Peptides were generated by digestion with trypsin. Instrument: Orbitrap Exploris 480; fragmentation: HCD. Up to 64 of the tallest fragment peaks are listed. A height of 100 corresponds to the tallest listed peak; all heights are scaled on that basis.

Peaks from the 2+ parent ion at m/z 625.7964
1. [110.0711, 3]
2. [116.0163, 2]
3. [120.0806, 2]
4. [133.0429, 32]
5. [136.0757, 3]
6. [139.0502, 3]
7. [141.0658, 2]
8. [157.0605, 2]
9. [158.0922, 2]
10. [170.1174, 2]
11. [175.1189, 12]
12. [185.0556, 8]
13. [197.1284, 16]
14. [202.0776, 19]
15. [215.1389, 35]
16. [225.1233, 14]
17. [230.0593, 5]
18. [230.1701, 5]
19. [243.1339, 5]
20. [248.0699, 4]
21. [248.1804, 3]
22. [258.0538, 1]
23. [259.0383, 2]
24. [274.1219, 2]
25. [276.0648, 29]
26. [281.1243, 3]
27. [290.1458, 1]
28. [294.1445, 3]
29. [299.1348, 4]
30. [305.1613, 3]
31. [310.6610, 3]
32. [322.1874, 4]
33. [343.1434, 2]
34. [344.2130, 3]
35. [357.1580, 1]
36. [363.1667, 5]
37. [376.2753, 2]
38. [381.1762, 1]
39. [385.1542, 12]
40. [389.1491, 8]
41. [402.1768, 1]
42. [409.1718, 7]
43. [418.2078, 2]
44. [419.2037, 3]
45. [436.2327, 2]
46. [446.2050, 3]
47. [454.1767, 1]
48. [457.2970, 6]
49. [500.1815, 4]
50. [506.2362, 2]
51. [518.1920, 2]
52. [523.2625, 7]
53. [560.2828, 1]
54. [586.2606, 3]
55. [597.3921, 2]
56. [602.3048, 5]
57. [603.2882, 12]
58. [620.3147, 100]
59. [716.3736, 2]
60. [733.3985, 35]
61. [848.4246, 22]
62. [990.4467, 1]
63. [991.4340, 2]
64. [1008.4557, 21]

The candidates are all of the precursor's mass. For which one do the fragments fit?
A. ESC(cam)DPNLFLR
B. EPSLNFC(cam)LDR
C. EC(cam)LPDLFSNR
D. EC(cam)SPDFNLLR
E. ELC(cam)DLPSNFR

Candidate E. b and y ions with a match: 1 for A, 2 for B, 3 for C, 1 for D and 11 for E.

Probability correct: 99%
Assigned peaks: y(5) at 620.31, y(6) at 733.40, a(2) at 215.14, imm C(cam) at 133.04, int(C(cam)D) at 276.06, y(7) at 848.42, y(8) at 1008.46, b(2)-18 at 225.12, y(5)-17 at 603.29, b(3)-18 at 385.15, y(1) at 175.12, int(LC(cam)D) at 389.15, y(4) at 523.26, y(5)-18 at 602.30, b(2) at 243.13, int(PSN) at 299.13, y(2) at 322.19, b(4)-18 at 500.18, int(C(cam)D-28) at 248.07, y(5)^2+ at 310.66, int(PSN-18) at 281.12, y(3)-17 at 419.20, y(2)-17 at 305.16, int(PSNF) at 446.21, y(1)-17 at 158.09, y(3) at 436.23, b(4) at 518.19, y(6)-17 at 716.37, imm F at 120.08, y(4)-17 at 506.24, y(8)-17 at 991.43, int(LC(cam)) at 274.12, y(8)-18 at 990.45